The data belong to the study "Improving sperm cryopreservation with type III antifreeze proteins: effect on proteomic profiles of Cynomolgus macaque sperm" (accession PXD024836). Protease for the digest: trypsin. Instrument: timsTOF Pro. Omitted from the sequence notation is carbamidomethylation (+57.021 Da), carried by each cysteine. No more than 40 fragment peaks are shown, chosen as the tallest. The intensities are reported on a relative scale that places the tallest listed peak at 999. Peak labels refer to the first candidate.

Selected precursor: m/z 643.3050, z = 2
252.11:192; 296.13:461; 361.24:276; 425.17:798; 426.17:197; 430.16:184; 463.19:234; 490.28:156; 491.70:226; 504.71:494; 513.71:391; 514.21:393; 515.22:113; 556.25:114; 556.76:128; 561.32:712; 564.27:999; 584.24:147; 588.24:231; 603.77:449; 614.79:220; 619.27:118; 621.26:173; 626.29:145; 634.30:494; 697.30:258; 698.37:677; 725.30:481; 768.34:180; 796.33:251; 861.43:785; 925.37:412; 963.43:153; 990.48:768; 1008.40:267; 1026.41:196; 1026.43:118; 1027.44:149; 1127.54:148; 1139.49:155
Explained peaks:
y3 +TIK: 361.24
y4 +E: 490.28
y5 +A: 561.32
y6 +H: 698.37
y7 +Y: 861.43
y8 +E: 990.48
y9 +H: 1127.54
y9++: 564.27
y10++ +T: 614.79
b3 +GTH: 296.13
b4 +E: 425.17
b5 +Y: 588.24
b6 +H: 725.30
b7 +A: 796.33
b8 +E: 925.37
b8++: 463.19
b9 +T: 1026.41
b9++: 513.71
b10 +I: 1139.49
b9-H2O: 1008.40
b9-H2O++: 504.71
a6: 697.30
precursor-H2O++: 634.30
int HEY: 430.16
b9++ 13C: 514.21
Top candidate: GTHEYHAETIK
Certainty: near certain
Intensity explained: 80% | Precursor neutral mass: 1284.595 Da | Specificity: one end was not made by the enzyme